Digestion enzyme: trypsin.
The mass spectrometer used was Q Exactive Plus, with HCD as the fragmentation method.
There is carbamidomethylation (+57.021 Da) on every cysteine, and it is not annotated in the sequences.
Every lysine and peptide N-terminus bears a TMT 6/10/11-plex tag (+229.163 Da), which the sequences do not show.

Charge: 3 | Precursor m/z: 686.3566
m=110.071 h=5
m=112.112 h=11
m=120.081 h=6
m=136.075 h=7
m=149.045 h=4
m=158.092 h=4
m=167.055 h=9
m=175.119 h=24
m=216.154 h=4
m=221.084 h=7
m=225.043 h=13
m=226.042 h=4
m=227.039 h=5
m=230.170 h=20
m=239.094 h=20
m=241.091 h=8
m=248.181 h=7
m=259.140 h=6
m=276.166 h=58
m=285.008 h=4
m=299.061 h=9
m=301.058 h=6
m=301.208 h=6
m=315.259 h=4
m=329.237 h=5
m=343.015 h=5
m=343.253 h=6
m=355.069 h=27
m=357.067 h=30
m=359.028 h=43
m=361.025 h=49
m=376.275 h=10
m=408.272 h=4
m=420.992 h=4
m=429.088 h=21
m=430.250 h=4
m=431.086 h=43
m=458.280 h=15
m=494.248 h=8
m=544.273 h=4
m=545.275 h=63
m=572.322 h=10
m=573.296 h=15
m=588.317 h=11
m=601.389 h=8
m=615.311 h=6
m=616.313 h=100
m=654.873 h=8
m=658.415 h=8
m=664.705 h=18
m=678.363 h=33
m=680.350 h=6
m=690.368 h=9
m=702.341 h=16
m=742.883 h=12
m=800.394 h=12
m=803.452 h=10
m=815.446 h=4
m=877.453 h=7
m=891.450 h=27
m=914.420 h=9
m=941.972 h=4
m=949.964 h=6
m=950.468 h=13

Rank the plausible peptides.
LDTMLPSRPDEPAETR (99%)

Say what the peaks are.
276.166 (y2), 678.363 (b10(2+)), 891.450 (b14(2+)), 175.119 (y1), 230.170 (intact tag), 702.341 (y6), 573.296 (y5), 458.280 (b2), 800.394 (y14(2+)), 742.883 (b11(2+)), 572.322 (b8(2+)), 803.452 (b5), 914.420 (y8), 690.368 (b4), 343.253 (b1), 259.140 (y2-17), 680.350 (p-18(3+)), 158.092 (y1-17), 315.259 (a1), 941.972 (b15(2+))